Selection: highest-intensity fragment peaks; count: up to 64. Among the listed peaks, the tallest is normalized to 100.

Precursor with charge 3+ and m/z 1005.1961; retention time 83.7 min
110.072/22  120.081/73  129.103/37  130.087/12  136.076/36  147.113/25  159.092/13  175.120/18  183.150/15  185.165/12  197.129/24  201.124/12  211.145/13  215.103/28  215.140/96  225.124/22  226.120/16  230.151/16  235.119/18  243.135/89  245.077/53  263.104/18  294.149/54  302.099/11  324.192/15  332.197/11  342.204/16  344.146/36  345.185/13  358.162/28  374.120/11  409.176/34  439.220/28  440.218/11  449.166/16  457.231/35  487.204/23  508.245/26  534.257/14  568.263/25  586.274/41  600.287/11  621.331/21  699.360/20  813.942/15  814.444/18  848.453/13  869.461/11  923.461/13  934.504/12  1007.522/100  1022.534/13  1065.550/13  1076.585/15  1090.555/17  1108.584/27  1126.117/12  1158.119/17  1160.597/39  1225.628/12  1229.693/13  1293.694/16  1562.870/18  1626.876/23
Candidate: ELVDEIVSSSSIQPHVANFLNILVDM[+15.9949]K - 90%
PTMs: oxidation on M26
Molecular formula: C133H217N33O44S
Intensity explained: 70%
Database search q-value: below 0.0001
Observed mass: 3012.566 Da
Order not shown by the fragments: E1-L2, I12-Q13, P14-V16, A17-L20, N21-I22
Peak identities: imm H = 110.072 | imm F = 120.081 | y1-H2O = 129.103 | y1-NH3 = 130.087 | y1 = 147.113 | internal SI = 201.124 | internal VD = 215.103 | a2 = 215.140 | b2-H2O = 225.124 | internal QP = 226.120 | y2-CH4SO = 230.151 | internal PH = 235.119 | b2 = 243.135 | internal DE = 245.077 | y2 = 294.149 | b3-H2O = 324.192 | b3 = 342.204 | internal VDE = 344.146 | internal DEI = 358.162 | y3 = 409.176 | b4-H2O = 439.220 | b4 = 457.231 | y4 = 508.245 | b5-H2O = 568.263 | b5 = 586.274 | y5 = 621.331 | b6 = 699.360 | y14²⁺ = 813.942 | y14²⁺ iso1 = 814.444 | y7 = 848.453 | y15-NH3²⁺ = 869.461 | y16²⁺ = 934.504 | y20-CH4SO²⁺ = 1076.585 | y20²⁺ = 1108.584 | y21-CH4SO²⁺ = 1126.117 | y21²⁺ = 1158.119 | y11-CH4SO = 1229.693 | y11 = 1293.694 | y14-CH4SO = 1562.870 | y14 = 1626.876

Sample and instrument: Digested with trypsin. MS/MS fragmentation: HCD.